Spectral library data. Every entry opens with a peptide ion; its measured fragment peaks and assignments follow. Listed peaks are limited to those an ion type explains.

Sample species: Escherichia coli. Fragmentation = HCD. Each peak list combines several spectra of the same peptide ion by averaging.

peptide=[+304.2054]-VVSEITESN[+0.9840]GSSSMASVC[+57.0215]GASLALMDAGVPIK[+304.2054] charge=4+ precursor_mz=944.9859
102.056	9	imm. E
104.054	11	imm. M
133.044	4	imm. C(cam)
145.062	3	internal-GS
183.151	11	internal-PI-CO
197.130	3	internal-VP
211.145	3	internal-PI
231.099	5	internal-TE
244.094	4	internal-DAG
260.087	3	internal-SN[+0.9840]G
289.099	6	internal-C[+57.0215]GA
305.211	9	whole tag
331.232	12	y3 2+
404.281	29	b1
451.319	39	y1
503.350	20	b2
564.403	7	y2
590.384	6	b3
661.457	100	y3
719.427	25	b4
760.525	5	y4
817.547	13	y5
832.512	26	b5
888.591	6	y6
915.550	6	b6-H2O
933.562	11	b6
1003.615	7	y7
1044.596	5	b7-H2O
1062.604	16	b7
1131.630	3	b8-H2O
1149.639	8	b8
1247.744	3	y9
1264.668	5	b9
1318.781	3	y10
1321.692	3	b10
Confidence: firm